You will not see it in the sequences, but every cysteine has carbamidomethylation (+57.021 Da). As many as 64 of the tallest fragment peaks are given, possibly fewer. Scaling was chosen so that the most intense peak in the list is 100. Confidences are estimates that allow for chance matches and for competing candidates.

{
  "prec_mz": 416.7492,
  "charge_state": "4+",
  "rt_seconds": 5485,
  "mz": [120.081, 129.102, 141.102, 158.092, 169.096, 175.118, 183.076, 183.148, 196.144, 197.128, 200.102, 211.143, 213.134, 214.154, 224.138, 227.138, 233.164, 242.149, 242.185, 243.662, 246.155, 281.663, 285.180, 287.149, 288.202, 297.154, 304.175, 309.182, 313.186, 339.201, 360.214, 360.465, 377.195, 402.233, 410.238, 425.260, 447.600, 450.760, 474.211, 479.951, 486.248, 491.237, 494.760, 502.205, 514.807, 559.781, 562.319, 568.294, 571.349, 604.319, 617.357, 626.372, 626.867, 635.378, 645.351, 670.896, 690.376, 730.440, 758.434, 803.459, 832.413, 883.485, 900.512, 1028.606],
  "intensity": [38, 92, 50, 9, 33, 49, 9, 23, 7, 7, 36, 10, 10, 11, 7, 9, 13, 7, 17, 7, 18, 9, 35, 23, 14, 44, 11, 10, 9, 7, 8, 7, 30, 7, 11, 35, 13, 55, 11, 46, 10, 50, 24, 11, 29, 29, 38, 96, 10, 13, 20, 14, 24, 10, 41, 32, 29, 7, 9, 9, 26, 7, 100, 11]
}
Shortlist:
1. (ac)-ALPAQLKPIQHHLR, confident
Mods: acetylation on the N-terminus
Formula: C76H126N24O18
Bond coverage: 12 of 13
Source protein: Vesicle (multivesicular body) trafficking 1 (VTA1, A0A671TUZ1)
Location: 2-15
Protein's organism: Sparus aurata
Observed mass: 1662.968 Da
Stretches of unproven order: A1-L2
Annotated peaks:
mz,ion
175.118,y1+
288.202,y2+
425.260,y3+
213.134,y3++
562.319,y4+
281.663,y4++
690.376,y5+
803.459,y6+
402.233,y6++
900.512,y7+
450.760,y7++
1028.606,y8+
514.807,y8++
571.349,y9++
635.378,y10++
670.896,y11++
447.600,y11+++
479.951,y12+++
360.214,y12++++
227.138,b2+
158.092,y1-NH3+
883.485,y7-NH3+
626.867,y10-NH3++
297.154,internal PAQ
313.186,internal AQL
339.201,internal PIQ
410.238,internal LPAQ
360.465,y12++++ isotope

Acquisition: The sample material stems from Sparus aurata. Recorded for this sample: material: skin mucus; treatment: hypoxia. Protease for the digest: trypsin. Instrument for these spectra: Q Exactive.